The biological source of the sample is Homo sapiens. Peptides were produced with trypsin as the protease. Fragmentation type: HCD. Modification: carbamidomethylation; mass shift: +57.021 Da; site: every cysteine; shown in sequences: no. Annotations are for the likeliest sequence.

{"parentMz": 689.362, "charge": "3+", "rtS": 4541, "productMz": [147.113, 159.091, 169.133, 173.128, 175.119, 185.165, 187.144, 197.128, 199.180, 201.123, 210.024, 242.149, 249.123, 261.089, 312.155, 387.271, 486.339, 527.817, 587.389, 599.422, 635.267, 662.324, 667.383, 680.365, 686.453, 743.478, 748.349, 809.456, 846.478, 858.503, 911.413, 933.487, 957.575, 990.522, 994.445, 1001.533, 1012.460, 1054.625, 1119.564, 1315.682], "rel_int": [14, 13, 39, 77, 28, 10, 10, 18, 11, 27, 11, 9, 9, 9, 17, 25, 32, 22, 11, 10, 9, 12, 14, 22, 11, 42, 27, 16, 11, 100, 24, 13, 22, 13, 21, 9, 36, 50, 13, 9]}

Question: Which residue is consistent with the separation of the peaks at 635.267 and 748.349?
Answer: Spacing 113.082 -> leucine or isoleucine (L/I), residue mass 113.084.

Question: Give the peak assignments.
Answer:
* 175.119 = y1 +R
* 387.271 = y3 +IV
* 486.339 = y4 +V
* 599.422 = y5 +I
* 686.453 = y6 +S
* 743.478 = y7 +G
* 858.503 = y8 +N(deam)
* 957.575 = y9 +V
* 1054.625 = y10 +P
* 527.817 = y10^2
* 635.267 = b5
* 748.349 = b6 +L
* 911.413 = b7 +Y
* 1012.460 = b8 +T
* 994.445 = b8-H2O
* 169.133 = internal PV-CO
* 173.128 = internal SI-CO
* 197.128 = internal PV
* 201.123 = internal SI
* 312.155 = internal PVN(deam)

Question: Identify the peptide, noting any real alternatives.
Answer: KDFEDLYTPVN(deam)GSIVIVR
Estimated probability: 99%
Could also be: -

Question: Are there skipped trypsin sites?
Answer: Yes; the enzyme missed 1, after K1.

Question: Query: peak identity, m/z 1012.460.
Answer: The m/z 1012.460 peak is b8, meaning the first 8 residues (KDFEDLYT), charge 1+.

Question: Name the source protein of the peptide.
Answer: Transferrin receptor protein 1 (TFRC, P02786), residues 241 to 258.